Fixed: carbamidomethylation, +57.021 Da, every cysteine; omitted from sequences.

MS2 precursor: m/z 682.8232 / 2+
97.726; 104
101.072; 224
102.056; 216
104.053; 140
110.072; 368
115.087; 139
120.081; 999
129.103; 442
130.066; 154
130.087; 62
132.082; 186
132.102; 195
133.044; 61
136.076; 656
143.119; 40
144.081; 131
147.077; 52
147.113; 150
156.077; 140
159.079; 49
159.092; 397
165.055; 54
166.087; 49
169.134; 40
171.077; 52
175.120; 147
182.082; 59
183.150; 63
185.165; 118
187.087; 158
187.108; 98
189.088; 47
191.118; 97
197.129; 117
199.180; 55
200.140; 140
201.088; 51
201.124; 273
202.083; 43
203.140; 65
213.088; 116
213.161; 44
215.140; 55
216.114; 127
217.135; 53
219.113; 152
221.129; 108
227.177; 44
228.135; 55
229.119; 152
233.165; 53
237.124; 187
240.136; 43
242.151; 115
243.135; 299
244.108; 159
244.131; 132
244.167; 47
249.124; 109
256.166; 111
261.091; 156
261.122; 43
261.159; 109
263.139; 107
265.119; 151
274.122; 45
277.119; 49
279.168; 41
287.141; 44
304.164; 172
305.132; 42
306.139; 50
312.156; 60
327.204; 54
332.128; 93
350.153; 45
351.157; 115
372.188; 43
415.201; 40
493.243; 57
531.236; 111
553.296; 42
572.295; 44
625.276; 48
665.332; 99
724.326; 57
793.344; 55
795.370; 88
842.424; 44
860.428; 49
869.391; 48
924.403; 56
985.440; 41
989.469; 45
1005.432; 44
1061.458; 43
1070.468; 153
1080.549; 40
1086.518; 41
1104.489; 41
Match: unidentified
Precursor neutral mass: 1363.632 Da

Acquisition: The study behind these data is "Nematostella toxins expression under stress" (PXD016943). Origin (species): Nematostella vectensis. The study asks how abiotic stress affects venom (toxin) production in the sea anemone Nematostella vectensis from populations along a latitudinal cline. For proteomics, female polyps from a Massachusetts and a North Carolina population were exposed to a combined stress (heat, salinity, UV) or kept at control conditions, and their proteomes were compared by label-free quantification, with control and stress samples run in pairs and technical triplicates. Conditions of this sample: material: whole polyps (3 females pooled); strain: North Carolina population; treatment: control (20 °C, normal conditions). Protein digestion was performed with trypsin. Spectra were acquired by HCD fragmentation; the instrument was Q Exactive.